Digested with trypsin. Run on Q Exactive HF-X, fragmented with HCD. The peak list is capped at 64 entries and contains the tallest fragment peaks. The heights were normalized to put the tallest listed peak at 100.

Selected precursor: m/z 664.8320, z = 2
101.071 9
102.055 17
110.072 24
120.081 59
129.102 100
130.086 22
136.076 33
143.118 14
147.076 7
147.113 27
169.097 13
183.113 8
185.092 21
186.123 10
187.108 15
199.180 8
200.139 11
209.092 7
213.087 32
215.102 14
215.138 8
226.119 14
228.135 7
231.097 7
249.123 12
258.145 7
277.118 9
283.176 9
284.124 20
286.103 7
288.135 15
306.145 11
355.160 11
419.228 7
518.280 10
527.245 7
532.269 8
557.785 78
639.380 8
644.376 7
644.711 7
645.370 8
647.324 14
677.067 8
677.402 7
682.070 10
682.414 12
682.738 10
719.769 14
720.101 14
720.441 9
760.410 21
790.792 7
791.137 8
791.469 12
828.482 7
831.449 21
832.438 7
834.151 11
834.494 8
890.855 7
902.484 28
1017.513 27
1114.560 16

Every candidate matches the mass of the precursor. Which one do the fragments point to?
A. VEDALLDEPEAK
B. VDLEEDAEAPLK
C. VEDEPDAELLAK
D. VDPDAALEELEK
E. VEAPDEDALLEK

(D)

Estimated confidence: 0.99
Annotated peaks: immonium E at 102.055; y1-H2O at 129.102; y1-NH3 at 130.086; y1 at 147.113; a2 at 187.108; b2 at 215.102; y2-H2O at 258.145; int PDA at 284.124; int PDAA at 355.160; y4 at 518.280; y10^2+ at 557.785; y5 at 647.324; y6 at 760.410; y7 at 831.449; y8 at 902.484; y9 at 1017.513; y10 at 1114.560